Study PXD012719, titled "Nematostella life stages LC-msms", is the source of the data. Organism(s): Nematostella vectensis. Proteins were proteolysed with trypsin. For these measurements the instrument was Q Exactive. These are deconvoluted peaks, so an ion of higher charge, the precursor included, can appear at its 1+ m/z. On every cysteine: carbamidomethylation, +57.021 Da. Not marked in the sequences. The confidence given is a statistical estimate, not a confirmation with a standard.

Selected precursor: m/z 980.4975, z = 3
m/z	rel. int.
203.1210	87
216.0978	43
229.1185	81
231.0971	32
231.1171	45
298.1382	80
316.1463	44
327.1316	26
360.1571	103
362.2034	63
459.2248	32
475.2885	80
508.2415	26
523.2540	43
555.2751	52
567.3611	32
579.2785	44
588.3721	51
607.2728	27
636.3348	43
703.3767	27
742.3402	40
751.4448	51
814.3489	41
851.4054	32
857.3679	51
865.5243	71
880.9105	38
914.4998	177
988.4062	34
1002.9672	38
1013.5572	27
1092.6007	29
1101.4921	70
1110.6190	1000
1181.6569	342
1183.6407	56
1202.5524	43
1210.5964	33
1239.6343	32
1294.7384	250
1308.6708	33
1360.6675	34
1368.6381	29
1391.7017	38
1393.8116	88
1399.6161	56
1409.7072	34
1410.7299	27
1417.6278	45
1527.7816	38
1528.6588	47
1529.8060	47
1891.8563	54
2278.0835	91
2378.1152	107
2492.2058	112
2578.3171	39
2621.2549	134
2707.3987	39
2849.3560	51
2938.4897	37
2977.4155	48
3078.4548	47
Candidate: SYKEAYDMLTNTEVLAPVYYILGGTK
Posterior probability: 0.99
Chemical formula: C135H207N29O42S
Monoisotopic mass: 2938.4674 Da
Precursor mass error: +1.1 ppm
Backbone bonds with an ion: 17 of 25
Protein's organism: Nematostella vectensis
Residues whose order the peaks leave open: S1-E4, N11-T12, G23-K26
Interpreted peaks: 1110.6190 [y10] | 1181.6569 [y11] | 1294.7384 [y12] | 914.4998 [y8] | 360.1571 [int. DML] | 1393.8116 [y13] | 229.1185 [int. EV] | 475.2885 [y5] | 1101.4921 [b9] | 362.2034 [y4] | 1399.6161 [b12-18] | 588.3721 [y6] | 857.3679 [b7] | 1528.6588 [b13-18] | 1417.6278 [b12] | 579.2785 [b5] | 216.0978 [int. TN] | 636.3348 [int. PVYYI] | 1202.5524 [b10] | 523.2540 [int. PVYY] | 742.3402 [b6] | 988.4062 [b8] | 231.0971 [int. TE] | 1092.6007 [y10-18] | 1013.5572 [y9] | 508.2415 [b4] | 327.1316 [int. YY]